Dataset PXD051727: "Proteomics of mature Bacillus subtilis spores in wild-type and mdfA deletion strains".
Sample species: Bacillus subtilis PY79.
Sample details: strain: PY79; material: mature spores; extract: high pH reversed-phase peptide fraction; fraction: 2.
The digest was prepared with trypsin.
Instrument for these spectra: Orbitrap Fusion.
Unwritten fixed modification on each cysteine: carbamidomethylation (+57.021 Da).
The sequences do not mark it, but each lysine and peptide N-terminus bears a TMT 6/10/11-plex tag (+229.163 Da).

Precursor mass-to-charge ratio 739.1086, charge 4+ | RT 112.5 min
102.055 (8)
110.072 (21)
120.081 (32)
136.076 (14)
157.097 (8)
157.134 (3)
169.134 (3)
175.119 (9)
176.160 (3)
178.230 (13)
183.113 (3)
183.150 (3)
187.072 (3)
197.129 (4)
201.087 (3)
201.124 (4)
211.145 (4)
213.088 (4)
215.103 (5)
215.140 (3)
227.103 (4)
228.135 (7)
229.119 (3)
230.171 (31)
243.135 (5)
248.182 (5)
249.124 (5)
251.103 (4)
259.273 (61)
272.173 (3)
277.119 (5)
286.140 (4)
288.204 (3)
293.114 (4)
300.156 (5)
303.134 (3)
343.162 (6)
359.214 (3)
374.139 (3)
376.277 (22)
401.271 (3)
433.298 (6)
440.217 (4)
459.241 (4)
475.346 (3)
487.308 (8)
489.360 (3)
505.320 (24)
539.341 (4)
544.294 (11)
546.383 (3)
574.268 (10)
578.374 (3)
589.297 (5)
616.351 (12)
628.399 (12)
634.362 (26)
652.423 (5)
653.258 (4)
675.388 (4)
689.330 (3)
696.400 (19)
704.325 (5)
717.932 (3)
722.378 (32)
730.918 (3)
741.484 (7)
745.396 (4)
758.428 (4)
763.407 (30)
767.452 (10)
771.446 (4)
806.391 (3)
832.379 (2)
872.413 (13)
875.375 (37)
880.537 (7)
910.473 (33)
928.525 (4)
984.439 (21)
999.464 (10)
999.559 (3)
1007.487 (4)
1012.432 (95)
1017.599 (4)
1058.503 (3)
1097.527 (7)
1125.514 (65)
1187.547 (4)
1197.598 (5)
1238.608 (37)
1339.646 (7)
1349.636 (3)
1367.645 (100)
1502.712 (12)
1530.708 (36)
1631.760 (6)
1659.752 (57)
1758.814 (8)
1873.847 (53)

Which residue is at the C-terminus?
Glutamate, i.e. E.

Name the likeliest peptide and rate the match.
NDDWDHLLEYEVDAVFEEKE
Match probability: 99%
Close rivals: nothing close

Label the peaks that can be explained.
505.320 [y2+], 634.362 [y3+], 763.407 [y4+], 910.473 [y5+], 459.241 [b2+], 574.268 [b3+], 875.375 [b5+], 1012.432 [b6+], 1125.514 [b7+], 1238.608 [b8+], 1367.645 [b9+], 1530.708 [b10+], 1659.752 [b11+], 1758.814 [b12+], 1873.847 [b13+], 487.308 [y2-H2O+], 616.351 [y3-H2O+], 745.396 [y4-H2O+], 589.297 [y8-H2O++], 1349.636 [b9-H2O+], 984.439 [a6+], 1097.527 [a7+], 1339.646 [a9+], 1502.712 [a10+], 1631.760 [a11+], 187.072 [DA internal], 201.124 [EV-CO internal], 215.103 [VD internal], 215.140 [LE-CO internal], 229.119 [EV internal], 243.135 [LE internal], 249.124 [FE-CO internal], 277.119 [FE internal], 286.140 [VDA internal], 293.114 [EY internal], 102.055 [immonium E], 110.072 [immonium H], 120.081 [immonium F], 136.076 [immonium Y], 230.171 [whole tag]
Another precursor seems to contribute: EANPNDEVVHIDLYK [z=3] - 376.277 [y1+], 539.341 [y2+], 544.294 [b3+], 652.423 [y3+], 767.452 [y4+], 880.537 [y5+], 999.464 [b7+], 1017.599 [y6+], 1197.598 [b9+]